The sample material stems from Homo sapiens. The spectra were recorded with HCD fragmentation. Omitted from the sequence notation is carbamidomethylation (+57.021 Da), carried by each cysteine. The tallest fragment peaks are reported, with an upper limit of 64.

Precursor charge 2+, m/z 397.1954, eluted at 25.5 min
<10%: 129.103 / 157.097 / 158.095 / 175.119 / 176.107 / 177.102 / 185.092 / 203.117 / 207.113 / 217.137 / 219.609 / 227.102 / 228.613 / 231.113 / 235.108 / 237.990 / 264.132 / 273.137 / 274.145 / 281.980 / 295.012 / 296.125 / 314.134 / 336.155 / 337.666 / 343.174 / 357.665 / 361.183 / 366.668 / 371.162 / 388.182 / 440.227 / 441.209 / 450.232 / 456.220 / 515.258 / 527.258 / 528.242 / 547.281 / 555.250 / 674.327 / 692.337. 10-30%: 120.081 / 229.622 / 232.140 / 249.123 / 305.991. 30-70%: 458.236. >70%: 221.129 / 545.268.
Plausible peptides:
1) TFSPEGR | 99%
Modifications: none | Elemental formula: C34H52N10O12 | Calculated mass: 792.3766 Da | Mass error: -0.5 ppm | Taxon: Homo sapiens
Fragment annotation:
y5 545.27
a2 221.13
y4 458.24
b2 249.12
y2 232.14
imm(F) 120.08
y4²⁺ 229.62
y5-H2O²⁺ 264.13
y6 692.34
y3 361.18
y5-H2O 527.26
y1 175.12
y5²⁺ 273.14
b3 336.16
y5-NH3 528.24
y1-NH3 158.10
y4-NH3 441.21
int FS 235.11
y6-H2O²⁺ 337.67
int SP 185.09
int SP-CO 157.10
int FS-CO 207.11
int SPE 314.13
y4-H2O 440.23
int PE 227.10
int SPE-H2O 296.13
y6-H2O 674.33
y3-H2O 343.17
b2-H2O 231.11